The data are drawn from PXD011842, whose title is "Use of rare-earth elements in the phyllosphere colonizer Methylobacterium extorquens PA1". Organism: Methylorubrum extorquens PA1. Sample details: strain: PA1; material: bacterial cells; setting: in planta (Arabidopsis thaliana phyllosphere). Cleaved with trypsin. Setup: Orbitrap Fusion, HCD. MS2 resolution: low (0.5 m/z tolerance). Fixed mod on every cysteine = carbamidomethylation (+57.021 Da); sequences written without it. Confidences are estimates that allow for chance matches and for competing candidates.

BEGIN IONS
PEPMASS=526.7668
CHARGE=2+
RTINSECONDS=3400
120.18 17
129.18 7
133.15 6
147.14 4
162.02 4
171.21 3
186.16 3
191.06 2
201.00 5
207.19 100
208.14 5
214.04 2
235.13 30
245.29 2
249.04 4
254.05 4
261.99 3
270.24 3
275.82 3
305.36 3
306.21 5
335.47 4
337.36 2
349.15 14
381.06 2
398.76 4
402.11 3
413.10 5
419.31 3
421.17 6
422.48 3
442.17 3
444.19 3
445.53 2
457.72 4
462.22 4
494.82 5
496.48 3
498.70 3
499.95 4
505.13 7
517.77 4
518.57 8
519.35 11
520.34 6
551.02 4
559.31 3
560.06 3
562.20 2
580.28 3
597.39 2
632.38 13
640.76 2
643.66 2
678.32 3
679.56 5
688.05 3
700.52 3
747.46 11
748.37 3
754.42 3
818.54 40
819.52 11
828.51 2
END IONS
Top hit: SFADLGLSDK (prob. 99%)
Mods: none
Calculated monoisotopic mass: 1051.5186 Da
Intensity explained: 60%
Bond coverage: 7 of 9
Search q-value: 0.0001
Precursor neutral mass: 1051.519 Da
Fragment matches: a2+ 207.19 | y8+ 818.54 | b2+ 235.13 | imm(F) 120.18 | y3+ 349.15 | y6+ 632.38 | y5+ 519.35 | y7+ 747.46 | y8+ M+1 819.52 | b4+ 421.17 | b3+ 306.21 | y4+ 462.22 | y1+ 147.14 | y7+ M+1 748.37